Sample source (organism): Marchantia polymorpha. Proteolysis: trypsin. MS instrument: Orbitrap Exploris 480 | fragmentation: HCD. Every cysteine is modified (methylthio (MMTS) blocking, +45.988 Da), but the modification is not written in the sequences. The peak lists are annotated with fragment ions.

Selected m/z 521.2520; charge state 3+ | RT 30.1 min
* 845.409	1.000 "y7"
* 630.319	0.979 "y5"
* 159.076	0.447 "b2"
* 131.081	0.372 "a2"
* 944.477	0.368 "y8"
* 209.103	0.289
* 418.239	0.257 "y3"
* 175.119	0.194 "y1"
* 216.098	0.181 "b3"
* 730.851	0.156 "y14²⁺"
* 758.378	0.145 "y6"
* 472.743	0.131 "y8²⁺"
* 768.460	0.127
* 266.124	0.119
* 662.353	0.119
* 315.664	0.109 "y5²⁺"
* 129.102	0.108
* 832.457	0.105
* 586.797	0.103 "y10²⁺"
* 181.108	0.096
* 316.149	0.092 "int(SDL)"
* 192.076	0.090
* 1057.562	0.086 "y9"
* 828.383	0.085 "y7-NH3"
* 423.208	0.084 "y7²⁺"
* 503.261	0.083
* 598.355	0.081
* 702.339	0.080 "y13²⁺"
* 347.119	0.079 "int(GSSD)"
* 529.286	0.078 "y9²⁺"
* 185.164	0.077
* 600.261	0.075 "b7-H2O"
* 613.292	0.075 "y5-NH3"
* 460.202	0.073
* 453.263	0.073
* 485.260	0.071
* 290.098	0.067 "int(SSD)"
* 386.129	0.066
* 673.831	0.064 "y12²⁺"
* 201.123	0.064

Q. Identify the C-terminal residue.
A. That is arginine (R).

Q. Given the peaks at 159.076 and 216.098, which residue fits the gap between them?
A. The residue matching the gap of 57.022 is glycine (G), residue mass 57.021.

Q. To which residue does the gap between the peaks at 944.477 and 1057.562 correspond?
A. Taking the difference yields 113.085, in agreement with leucine or isoleucine (L/I), residue mass 113.084.

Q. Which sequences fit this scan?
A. TGGSSDLVSQPDKDR
Chance of being right: 0.99

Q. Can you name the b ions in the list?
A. b2 and b3.

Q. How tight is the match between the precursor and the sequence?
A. That is an error of -2.4 ppm, since the calculated m/z is 521.2533.

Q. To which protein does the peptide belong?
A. Small acidic protein-like domain-containing protein (AXG93_2841s1210, A0A176WR45), residues 660 to 674.

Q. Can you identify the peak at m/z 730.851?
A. The m/z 730.851 peak is y14²⁺, meaning the last 14 residues (GGSSDLVSQPDKDR), charge 2+.